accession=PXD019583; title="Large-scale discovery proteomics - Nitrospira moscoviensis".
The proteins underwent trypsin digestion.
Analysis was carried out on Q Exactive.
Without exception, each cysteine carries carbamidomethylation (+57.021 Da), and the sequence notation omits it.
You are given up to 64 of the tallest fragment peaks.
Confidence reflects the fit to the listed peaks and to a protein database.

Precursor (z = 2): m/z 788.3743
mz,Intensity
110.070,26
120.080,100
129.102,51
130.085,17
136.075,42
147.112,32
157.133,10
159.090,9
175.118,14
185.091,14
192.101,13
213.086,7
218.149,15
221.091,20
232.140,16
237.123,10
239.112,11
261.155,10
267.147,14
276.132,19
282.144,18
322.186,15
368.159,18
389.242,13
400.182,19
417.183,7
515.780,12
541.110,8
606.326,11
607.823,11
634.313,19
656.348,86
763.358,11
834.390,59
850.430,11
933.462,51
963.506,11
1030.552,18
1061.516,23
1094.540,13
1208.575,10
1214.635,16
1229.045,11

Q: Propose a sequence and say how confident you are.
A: YGFFQVAEATTEGR
Confidence: 99%

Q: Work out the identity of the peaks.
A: Imm-F = 120.080; Imm-Y = 136.075; y1 = 175.118; b2 = 221.091; y2 = 232.140; internal FQ = 276.132; b3 = 368.159; y6 = 634.313; y7 = 763.358; y8 = 834.390; y9 = 933.462; y10 = 1061.516; y11 = 1208.575

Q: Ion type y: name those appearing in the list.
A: y1, y2, y6, y7, y8, y9, y10 and y11.